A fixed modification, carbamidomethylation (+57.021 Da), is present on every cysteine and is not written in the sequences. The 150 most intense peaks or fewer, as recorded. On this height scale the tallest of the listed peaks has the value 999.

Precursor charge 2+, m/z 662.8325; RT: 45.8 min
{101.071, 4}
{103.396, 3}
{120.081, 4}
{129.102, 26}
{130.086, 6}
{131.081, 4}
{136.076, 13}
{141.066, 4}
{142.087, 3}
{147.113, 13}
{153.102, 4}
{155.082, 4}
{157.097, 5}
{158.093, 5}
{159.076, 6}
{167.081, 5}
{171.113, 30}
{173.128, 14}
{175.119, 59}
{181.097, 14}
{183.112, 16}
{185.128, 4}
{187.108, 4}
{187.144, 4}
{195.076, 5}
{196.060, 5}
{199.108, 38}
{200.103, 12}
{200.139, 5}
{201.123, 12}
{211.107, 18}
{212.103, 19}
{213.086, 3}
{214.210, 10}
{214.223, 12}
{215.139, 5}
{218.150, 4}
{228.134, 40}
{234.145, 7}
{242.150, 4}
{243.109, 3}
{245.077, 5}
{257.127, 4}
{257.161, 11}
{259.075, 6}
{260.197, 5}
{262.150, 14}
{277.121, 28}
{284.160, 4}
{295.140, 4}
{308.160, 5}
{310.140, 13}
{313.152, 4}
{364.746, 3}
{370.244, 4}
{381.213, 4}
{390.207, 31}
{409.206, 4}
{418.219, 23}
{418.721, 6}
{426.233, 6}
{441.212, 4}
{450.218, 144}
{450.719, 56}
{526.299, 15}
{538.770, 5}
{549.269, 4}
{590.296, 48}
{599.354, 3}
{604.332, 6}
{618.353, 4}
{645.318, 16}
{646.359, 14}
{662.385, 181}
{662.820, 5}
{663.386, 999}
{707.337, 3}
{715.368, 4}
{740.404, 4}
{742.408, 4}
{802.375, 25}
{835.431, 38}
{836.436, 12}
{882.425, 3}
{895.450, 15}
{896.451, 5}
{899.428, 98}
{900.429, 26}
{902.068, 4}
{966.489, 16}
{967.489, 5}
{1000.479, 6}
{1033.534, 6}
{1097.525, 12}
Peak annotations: 147.113 (y1), 218.150 (y2), 590.296 (y5), 802.375 (y7), 899.428 (y8), 450.218 (y8 2+), 1000.479 (y9), 1097.525 (y10), 549.269 (y10 2+), 228.134 (b2), 426.233 (b4), 129.102 (y1-H2O), 130.086 (y1-NH3), 201.123 (y2-NH3), 526.299 (y5-CH4SO), 835.431 (y8-CH4SO), 418.219 (y8-CH4SO 2+), 441.212 (y8-H2O 2+), 1033.534 (y10-CH4SO), 211.107 (b2-NH3), 308.160 (b3-NH3), 409.206 (b4-NH3), 200.139 (a2), 295.140 (int. NPT-H2O), 310.140 (int. PPD), 313.152 (int. NPT), 101.071 (Imm-Q), 418.721 (y8-CH4SO 2+ isotope), 450.719 (y8 2+ isotope), 836.436 (y8-CH4SO isotope), 900.429 (y8 isotope)
Possible identities:
* LNPTPPDPM(ox)QAK - 99%
Monoisotopic mass: 1323.6493 Da | Error: +0.9 ppm | Bonds covered: 7 of 11 | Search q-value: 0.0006

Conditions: Digestion was done with trypsin. Acquisition was done on Q Exactive HF.